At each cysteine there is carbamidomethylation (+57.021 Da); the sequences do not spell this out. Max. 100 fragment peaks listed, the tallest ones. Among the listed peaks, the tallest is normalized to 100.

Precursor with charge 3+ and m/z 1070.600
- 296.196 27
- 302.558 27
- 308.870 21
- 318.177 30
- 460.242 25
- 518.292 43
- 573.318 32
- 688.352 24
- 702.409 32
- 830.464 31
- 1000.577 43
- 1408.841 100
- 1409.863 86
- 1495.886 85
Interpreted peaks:
318.18: y3 +NGK
518.29: y5 +TV
702.41: y7 +AL
830.46: y8 +Q
1000.58: y10 +GL
1408.84: y14
1495.89: y15 +S
460.24: b5
573.32: b6 +I
688.35: b7 +D
296.20: internal PVV
Top hit: VSTTAIDPTVAAGAAQFLSPVVLGLQALTVNGK (confidence 90%)
Mods: none
Calculated mass: 3208.7707 Da
Share of listed intensity explained: 78%
Cleavage: one end was not made by the enzyme
Stretches of unproven order: V1-A5, P8-L18, P20-L23, G24-L25, A27-L28, T29-V30, N31-K33

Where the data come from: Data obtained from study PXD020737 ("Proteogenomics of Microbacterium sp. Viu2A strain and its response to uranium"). The sample was taken from Microbacterium sp. Sample conditions: strain: Viu2A. The proteins were cleaved with trypsin. Mass spectrometer: Q Exactive HF.